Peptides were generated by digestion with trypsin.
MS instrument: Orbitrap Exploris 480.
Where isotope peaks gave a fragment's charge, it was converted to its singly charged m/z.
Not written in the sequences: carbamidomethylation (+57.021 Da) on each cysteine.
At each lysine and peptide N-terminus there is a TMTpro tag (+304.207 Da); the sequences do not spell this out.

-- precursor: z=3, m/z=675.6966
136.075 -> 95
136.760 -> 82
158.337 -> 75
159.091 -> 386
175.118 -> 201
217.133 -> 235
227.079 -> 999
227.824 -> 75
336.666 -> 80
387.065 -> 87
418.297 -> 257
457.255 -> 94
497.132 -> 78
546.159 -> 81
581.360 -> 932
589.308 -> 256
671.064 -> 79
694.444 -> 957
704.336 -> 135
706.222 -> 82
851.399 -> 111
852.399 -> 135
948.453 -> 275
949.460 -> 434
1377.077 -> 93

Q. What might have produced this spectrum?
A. {"LYIPTNAPFDLWDR": "98%"}

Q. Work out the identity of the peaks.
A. 136.08 [immonium Y], 159.09 [immonium W], 175.12 [y1], 418.30 [b1], 581.36 [b2], 589.31 [y4], 694.44 [b3], 704.34 [y5], 851.40 [y6], 948.45 [y7]